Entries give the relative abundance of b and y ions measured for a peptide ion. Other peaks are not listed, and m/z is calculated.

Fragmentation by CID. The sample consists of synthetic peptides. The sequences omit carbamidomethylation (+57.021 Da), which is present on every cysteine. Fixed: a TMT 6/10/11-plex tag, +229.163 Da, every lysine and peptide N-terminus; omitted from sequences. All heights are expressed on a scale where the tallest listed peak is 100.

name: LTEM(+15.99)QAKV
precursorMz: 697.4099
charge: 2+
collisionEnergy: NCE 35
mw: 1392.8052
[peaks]
638.8704 ... 100 b7^2; 573.3445 ... 44 b3; 674.4398 ... 42 y4; 1051.5656 ... 40 y7; 343.2543 ... 37 b1; 475.3441 ... 28 y2
546.3813 ... 21 y3; 821.4752 ... 18 y5; 919.4756 ... 15 b6; 848.4385 ... 13 b5; 444.3019 ... 12 b2; 950.5178 ... 12 y6
720.3799 ... 6 b4; 475.7625 ... 3 y6^2; 526.2864 ... 3 y7^2
$$$$

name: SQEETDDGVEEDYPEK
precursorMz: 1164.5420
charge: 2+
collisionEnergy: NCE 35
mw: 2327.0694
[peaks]
765.4344 ... 100 y4; 1034.4475 ... 98 b7; 1294.6365 ... 76 y9; 1563.6495 ... 74 b12; 919.4206 ... 46 b6; 602.3711 ... 37 y3
1409.6633 ... 27 y10; 1726.7129 ... 19 b13; 1138.5465 ... 12 y7; 703.3460 ... 11 b4; 880.4614 ... 11 y5; 1190.5375 ... 11 b9
1319.5801 ... 10 b10; 1448.6227 ... 10 b11; 376.2757 ... 9 y1; 1009.5040 ... 9 y6; 1091.4690 ... 8 b8; 574.3034 ... 7 b3
1625.7380 ... 7 y12; 804.3937 ... 6 b5; 1952.8082 ... 5 b15; 1524.6903 ... 4 y11; 445.2608 ... 3 b2; 505.3183 ... 3 y2
1754.7806 ... 3 y13; 1237.6150 ... 2 y8; 1883.8231 ... 1 y14
$$$$

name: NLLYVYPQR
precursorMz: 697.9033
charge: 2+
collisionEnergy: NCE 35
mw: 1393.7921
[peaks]
832.5130 ... 100 b5; 995.5764 ... 93 b6; 825.4254 ... 84 y6; 570.3813 ... 74 b3; 938.5094 ... 73 y7; 733.4446 ... 67 b4
457.2972 ... 64 b2; 344.2131 ... 51 b1; 1051.5935 ... 40 y8; 563.2936 ... 39 y4; 662.3621 ... 34 y5; 400.2303 ... 29 y3
1220.6876 ... 17 b8; 526.3004 ... 2 y8^2; 303.1775 ... 1 y2; 1092.6292 ... 1 b7
$$$$

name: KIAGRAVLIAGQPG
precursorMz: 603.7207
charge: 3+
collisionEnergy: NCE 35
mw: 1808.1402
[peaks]
819.0350 ... 100 b12^2; 755.0057 ... 9 b11^2; 690.9764 ... 7 b9^2; 577.8923 ... 4 b7^2; 726.4949 ... 3 b10^2; 173.0921 ... 2 y2
528.3581 ... 2 b6^2; 828.5707 ... 2 b4; 587.4281 ... 1 b1; 634.4344 ... 1 b8^2
$$$$

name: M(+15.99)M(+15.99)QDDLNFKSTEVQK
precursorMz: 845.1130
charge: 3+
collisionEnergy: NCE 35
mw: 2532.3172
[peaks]
826.4928 ... 100 y10^2; 884.0063 ... 60 y11^2; 603.4027 ... 20 y3; 639.3951 ... 20 y7^2; 920.5250 ... 20 y6
$$$$

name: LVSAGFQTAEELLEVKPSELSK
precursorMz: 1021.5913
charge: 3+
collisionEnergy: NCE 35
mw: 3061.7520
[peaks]
889.5192 ... 100 y6; 1087.6273 ... 83 b16^2; 1267.7096 ... 53 y19^2; 376.2757 ... 47 y1; 932.5403 ... 44 b7; 673.4264 ... 31 y8^2
980.0743 ... 31 y13^2; 915.5530 ... 29 y12^2; 1360.7598 ... 29 y21^2; 804.4817 ... 27 b6; 1104.6251 ... 24 b9; 442.3227 ... 22 b2
529.3547 ... 22 b3; 657.4133 ... 22 b5; 1300.7330 ... 22 b20^2; 1246.7771 ... 20 y7; 1232.1909 ... 19 y18^2; 600.3918 ... 17 b4
705.4344 ... 17 y4; 794.4897 ... 17 y10^2; 343.2543 ... 15 b1; 576.3918 ... 15 y3; 851.0317 ... 15 y11^2; 1244.1909 ... 15 b19^2
1311.2256 ... 15 y20^2; 1344.2490 ... 15 b21^2; 792.4664 ... 14 y5; 1066.1167 ... 14 y15^2; 1475.7943 ... 14 b12; 1587.9722 ... 14 y10
463.3078 ... 12 y2; 623.8922 ... 12 y7^2; 1033.5880 ... 12 b8; 1130.1460 ... 12 y16^2; 1203.6803 ... 12 y17^2; 1362.7102 ... 12 b11
1474.8881 ... 12 y9; 1233.6677 ... 8 b10; 1588.8784 ... 8 b13; 1717.9210 ... 8 b14; 1816.9894 ... 8 b15; 1136.1537 ... 7 b17^2
1701.0563 ... 7 y11; 445.2632 ... 3 y6^2; 1345.8456 ... 3 y8
$$$$

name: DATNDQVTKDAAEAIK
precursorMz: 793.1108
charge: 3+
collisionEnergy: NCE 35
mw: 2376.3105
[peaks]
746.3518 ... 100 b5; 874.4104 ... 76 b6; 1001.5283 ... 74 b15^2; 816.4902 ... 72 y11^2; 1074.5265 ... 56 b8; 1017.0676 ... 47 y15^2
376.2757 ... 46 y1; 973.4788 ... 46 b7; 631.3249 ... 44 b4; 702.9268 ... 40 y9^2; 345.1971 ... 38 b1; 560.3969 ... 34 y3
760.4766 ... 32 y5; 752.4610 ... 29 y10^2; 931.0252 ... 27 y13^2; 981.5490 ... 26 y14^2; 517.2819 ... 20 b3; 416.2343 ... 16 b2
652.4030 ... 15 y8^2; 1404.8462 ... 10 y9; 473.7740 ... 9 y7^2; 1431.7844 ... 9 b9; 831.5137 ... 8 y6; 944.9863 ... 7 b14^2
489.3598 ... 6 y2; 809.4279 ... 5 b11^2; 844.9464 ... 5 b12^2; 946.5406 ... 5 y7; 689.4395 ... 3 y4; 380.7419 ... 2 y5^2
909.4677 ... 2 b13^2; 1303.7986 ... 2 y8; 280.7021 ... 1 y3^2; 874.0037 ... 1 y12^2; 1546.8113 ... 1 b10
$$$$

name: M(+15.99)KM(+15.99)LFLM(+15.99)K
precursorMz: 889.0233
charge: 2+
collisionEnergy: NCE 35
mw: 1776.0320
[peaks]
376.2757 ... 100 y1; 1141.6514 ... 72 b5; 1254.7355 ... 70 b6; 783.4636 ... 63 y4; 523.3112 ... 61 y2; 700.9241 ... 58 y7^2
1400.8409 ... 58 y7; 636.3952 ... 46 y3; 1401.7709 ... 46 b7; 734.4635 ... 35 b2; 881.4989 ... 28 b3; 994.5829 ... 25 b4
1043.5831 ... 18 y6; 377.2056 ... 16 b1; 627.8713 ... 16 b6^2; 896.5477 ... 16 y5; 571.3293 ... 11 b5^2
$$$$

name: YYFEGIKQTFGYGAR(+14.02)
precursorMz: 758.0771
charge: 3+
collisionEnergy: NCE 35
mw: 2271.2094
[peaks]
940.4988 ... 100 y14^2; 720.9117 ... 88 y11^2; 1007.0297 ... 69 b13^2; 832.4079 ... 63 b4; 680.3893 ... 60 b7^2; 858.9672 ... 52 y13^2
1042.5483 ... 52 b14^2; 785.3940 ... 51 y7; 896.9874 ... 44 b11^2; 744.4186 ... 35 b8^2; 635.8589 ... 34 y9^2; 794.9424 ... 34 b9^2
868.4766 ... 30 b10^2; 978.5190 ... 30 b12^2; 889.4293 ... 26 b5; 913.4526 ... 26 y8; 393.2336 ... 22 b1; 684.3464 ... 22 y6
556.2969 ... 20 b2; 1002.5134 ... 19 b6; 703.3653 ... 18 b3; 537.2780 ... 16 y5; 692.4009 ... 11 y10^2; 1270.7106 ... 7 y9
480.2565 ... 4 y4; 317.1932 ... 3 y3; 1440.8160 ... 3 y11; 1359.7712 ... 2 b7
$$$$